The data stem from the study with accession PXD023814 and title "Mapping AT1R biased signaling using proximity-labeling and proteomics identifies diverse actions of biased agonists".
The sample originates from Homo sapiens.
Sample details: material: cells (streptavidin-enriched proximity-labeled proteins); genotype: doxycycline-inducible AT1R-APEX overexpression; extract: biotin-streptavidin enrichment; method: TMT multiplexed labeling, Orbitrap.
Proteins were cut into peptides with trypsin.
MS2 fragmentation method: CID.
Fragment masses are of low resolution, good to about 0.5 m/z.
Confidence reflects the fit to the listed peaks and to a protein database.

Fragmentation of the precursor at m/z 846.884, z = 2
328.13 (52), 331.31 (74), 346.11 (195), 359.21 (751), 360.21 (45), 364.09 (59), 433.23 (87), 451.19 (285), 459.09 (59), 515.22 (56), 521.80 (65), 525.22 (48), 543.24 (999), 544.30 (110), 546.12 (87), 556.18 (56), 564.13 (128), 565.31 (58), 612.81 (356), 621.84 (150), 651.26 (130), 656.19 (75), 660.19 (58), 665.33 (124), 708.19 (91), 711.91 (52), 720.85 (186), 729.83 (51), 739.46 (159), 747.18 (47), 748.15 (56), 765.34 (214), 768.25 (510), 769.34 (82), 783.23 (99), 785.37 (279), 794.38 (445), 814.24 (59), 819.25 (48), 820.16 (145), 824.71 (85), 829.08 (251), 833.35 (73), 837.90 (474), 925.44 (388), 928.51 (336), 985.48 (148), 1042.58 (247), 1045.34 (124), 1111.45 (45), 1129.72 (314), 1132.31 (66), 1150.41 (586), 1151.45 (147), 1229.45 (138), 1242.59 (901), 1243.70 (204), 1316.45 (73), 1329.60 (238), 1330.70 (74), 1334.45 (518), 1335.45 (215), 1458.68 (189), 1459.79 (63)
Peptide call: [+229.1629]-EPSPQC[+57.0215]GGSLSEES - 99%
Calculated monoisotopic mass: 1691.7511 Da
Bond coverage: 10 of 13
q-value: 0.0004
Protein match: NHS-like protein 1 (NHSL1, Q5SYE7)
Position in protein: 1597-1610
Fragment matches:
328.13 52 ?
331.31 74 a1
346.11 195 y3-H2O
359.21 751 b1
360.21 45 b1 M+1
364.09 59 y3
433.23 87 y4-H2O
451.19 285 y4
459.09 59 ?
515.22 56 a3
521.80 65 ?
525.22 48 b3-H2O
543.24 999 b3
544.30 110 b3 M+1
546.12 87 y5-H2O
556.18 56 ?
564.13 128 y5
565.31 58 y5 M+1
612.81 356 ?
621.84 150 ?
651.26 130 y6
656.19 75 ?
660.19 58 ?
665.33 124 ?
708.19 91 y7
711.91 52 ?
720.85 186 ?
729.83 51 ?
739.46 159 ?
747.18 47 y8-H2O
748.15 56 ?
765.34 214 y8
768.25 510 b5
769.34 82 b5 M+1
783.23 99 ?
785.37 279 ?
794.38 445 ?
814.24 59 ?
819.25 48 ?
820.16 145 ?
824.71 85 ?
829.08 251 ?
833.35 73 ?
837.90 474 parent-H2O^2
925.44 388 y9
928.51 336 b6
985.48 148 b7
1042.58 247 b8
1045.34 124 ?
1111.45 45 b9-H2O
1129.72 314 b9
1132.31 66 y11-H2O
1150.41 586 y11
1151.45 147 y11 M+1
1229.45 138 ?
1242.59 901 b10
1243.70 204 b10 M+1
1316.45 73 y13-H2O
1329.60 238 b11
1330.70 74 b11 M+1
1334.45 518 y13
1335.45 215 y13 M+1
1458.68 189 b12
1459.79 63 b12 M+1